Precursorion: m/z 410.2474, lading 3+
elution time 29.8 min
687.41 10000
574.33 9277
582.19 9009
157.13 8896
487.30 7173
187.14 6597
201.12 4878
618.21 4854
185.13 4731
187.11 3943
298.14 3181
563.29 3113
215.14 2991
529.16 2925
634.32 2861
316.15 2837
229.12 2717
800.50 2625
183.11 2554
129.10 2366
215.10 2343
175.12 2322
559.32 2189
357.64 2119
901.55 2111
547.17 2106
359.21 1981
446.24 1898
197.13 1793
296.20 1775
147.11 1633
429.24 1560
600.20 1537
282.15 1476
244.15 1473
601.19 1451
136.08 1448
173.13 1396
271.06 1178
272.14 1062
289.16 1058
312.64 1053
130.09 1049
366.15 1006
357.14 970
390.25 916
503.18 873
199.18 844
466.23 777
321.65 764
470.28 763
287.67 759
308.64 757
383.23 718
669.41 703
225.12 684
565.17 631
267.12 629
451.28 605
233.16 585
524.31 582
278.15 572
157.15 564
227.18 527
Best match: LDVTILSPSRK [0.99]
Molecular formula: C54H97N15O17
Calculated monoisotopic mass: 1227.7187 Da
Precursor mass error: +1.4 ppm
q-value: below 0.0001
Source protein: Filamin-B (FLNB, O75369)
Residues: 977-987
Taxon: Homo sapiens
Precursor neutral mass: 1227.720 Da
Fragment ions:
| m/z | ion |
|---|---|
| 147.11 | y1+ +K |
| 390.25 | y3+ +SR |
| 487.30 | y4+ +P |
| 244.15 | y4++ |
| 574.33 | y5+ +S |
| 287.67 | y5++ |
| 687.41 | y6+ +L |
| 800.50 | y7+ +I |
| 901.55 | y8+ +T |
| 451.28 | y8++ |
| 229.12 | b2+ +LD |
| 429.24 | b4+ +VT |
| 129.10 | y1-H2O+ |
| 130.09 | y1-NH3+ |
| 470.28 | y4-NH3+ |
| 669.41 | y6-H2O+ |
| 524.31 | b5-H2O+ |
| 201.12 | a2+ |
| 298.14 | internal DVT-H2O |
| 316.15 | internal DVT |

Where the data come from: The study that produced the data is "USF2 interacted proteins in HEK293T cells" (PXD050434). The biological source of the sample is Homo sapiens. Sample conditions: strain: HEK293T; material: cells; genotype: overexpression of GFP-USF2; treatment: GFP-Trap pull-down (bait GFP-USF2); extract: GFP-Trap eluate. enzyme=trypsin. Instrument: Orbitrap Exploris 240 (fragmentation by HCD).